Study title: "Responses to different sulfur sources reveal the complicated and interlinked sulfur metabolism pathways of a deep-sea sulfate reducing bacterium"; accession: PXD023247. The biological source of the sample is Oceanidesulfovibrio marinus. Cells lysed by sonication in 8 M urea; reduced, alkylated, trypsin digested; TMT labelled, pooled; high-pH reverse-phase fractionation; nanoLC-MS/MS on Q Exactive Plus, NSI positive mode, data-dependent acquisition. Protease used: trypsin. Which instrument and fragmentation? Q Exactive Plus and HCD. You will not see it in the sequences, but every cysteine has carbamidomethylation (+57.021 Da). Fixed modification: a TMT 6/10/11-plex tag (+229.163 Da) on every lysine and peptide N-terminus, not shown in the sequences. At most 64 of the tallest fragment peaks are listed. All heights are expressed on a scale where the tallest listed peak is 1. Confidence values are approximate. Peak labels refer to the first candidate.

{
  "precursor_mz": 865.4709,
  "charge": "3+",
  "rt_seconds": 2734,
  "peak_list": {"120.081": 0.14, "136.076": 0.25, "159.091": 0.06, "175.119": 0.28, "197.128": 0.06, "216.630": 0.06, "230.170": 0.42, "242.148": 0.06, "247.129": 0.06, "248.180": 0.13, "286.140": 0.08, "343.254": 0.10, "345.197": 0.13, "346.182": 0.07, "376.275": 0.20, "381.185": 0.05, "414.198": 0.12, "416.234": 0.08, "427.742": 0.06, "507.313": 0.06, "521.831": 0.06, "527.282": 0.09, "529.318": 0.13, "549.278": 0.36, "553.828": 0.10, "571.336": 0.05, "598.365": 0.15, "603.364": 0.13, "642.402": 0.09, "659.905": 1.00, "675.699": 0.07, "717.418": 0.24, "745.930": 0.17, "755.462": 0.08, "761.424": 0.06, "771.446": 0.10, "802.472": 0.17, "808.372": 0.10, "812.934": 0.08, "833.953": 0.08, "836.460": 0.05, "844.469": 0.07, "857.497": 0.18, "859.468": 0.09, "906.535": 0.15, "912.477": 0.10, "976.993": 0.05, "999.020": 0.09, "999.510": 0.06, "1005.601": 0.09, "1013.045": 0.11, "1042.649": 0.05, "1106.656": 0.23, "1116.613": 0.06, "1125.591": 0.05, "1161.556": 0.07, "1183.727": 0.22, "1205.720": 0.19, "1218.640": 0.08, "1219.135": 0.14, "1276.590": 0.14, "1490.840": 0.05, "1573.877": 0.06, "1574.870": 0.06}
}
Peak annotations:
y1	175.119
y5	598.365
y7	1042.649
y7 2+	521.831
y9 2+	659.905
y10 2+	717.418
y14 2+	912.477
y15 2+	976.993
y18 2+	1125.591
b1	345.197
b2	416.234
b3	529.318
b4	642.402
b5	771.446
b9	1161.556
b10	1276.590
b14 2+	999.020
p-H2O 3+	859.468
imm Y	136.076
tag ion	230.170
Top hit: DALLESGMDDYISKPVNIR
Confidence: fairly high
PTMs: only the fixed ones | Theoretical neutral mass: 2593.3827 Da | Backbone bonds with an ion: 10 of 18 | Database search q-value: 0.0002 | Neutral mass: 2593.391 Da | Residues whose order the peaks leave open: S6-D9, Y11-I12, S13-K14, P15-I18